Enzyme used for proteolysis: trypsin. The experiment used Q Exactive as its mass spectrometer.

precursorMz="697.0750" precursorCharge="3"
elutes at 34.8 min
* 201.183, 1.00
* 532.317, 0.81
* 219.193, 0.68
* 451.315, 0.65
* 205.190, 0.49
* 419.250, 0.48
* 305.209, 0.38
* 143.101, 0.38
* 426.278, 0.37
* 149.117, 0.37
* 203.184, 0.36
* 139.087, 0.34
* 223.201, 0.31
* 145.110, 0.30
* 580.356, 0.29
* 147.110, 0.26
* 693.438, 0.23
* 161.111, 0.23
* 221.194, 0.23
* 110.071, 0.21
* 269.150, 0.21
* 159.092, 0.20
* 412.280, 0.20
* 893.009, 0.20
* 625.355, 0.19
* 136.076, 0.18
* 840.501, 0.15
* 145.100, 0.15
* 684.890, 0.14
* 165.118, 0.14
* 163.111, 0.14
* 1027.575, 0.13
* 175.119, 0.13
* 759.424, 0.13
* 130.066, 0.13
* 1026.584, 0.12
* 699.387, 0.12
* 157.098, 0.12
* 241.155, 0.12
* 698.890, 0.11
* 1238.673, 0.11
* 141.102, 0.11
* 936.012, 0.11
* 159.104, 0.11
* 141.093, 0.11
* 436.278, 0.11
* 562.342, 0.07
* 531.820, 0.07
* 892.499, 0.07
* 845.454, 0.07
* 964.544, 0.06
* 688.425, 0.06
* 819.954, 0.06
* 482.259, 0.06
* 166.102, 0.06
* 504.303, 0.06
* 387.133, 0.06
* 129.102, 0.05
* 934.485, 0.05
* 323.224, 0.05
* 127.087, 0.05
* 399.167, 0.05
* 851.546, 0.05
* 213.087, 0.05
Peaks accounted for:
159.092  Imm-W
305.209  whole tag
419.250  b1
426.278  b2^2
451.315  y1
532.317  b4^2
562.342  y2-H2O
580.356  y2
625.355  b5^2
693.438  y3
698.890  b6^2
699.387  b6^2 isotope
819.954  b8^2
840.501  y4
851.546  b2
1026.584  y5
1238.673  y7
Candidate: [iTRAQ8plex]-NK[iTRAQ8plex]PDWFLEK[iTRAQ8plex]
Estimated probability: 99%
Mods: an iTRAQ 8-plex tag on the N-terminus, an iTRAQ 8-plex tag on K2 and an iTRAQ 8-plex tag on K9; Elemental formula: C77[13C]21H153N22[15N]3O24; Calculated monoisotopic mass: 2088.2136 Da; Precursor mass error: -5.0 ppm; Intensity explained: 34%; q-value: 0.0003; Protein match: GST omega 1 (A0A1X8VCG9); Species: Ctenopharyngodon idella; Neutral mass: 2088.203 Da; Stretches of unproven order: P3-D4